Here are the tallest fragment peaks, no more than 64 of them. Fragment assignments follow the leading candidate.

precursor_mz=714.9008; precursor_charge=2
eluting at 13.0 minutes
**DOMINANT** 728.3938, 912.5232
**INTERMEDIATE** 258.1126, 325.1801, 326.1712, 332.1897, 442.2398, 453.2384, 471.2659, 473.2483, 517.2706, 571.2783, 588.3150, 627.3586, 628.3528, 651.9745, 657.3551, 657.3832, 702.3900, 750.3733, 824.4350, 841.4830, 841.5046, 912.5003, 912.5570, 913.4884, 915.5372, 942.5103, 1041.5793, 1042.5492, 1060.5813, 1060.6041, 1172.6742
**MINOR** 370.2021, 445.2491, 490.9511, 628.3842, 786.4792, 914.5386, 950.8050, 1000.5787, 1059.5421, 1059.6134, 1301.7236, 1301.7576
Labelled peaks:
- 912.5232: y9
- 728.3938: y7
- 841.4830: y8
- 627.3586: y6
- 517.2706: b4
- 471.2659: y4
- 588.3150: b5
- 571.2783: b5-NH3
- 1042.5492: y10-NH3
- 1041.5793: y10-H2O
- 1172.6742: y11
- 370.2021: b3
- 1059.6134: y10
ID: (+57.02)-AQLFALTGVQPAR
Estimated confidence: 75%

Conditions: Sampled organism(s): Mus musculus. Protease used: trypsin.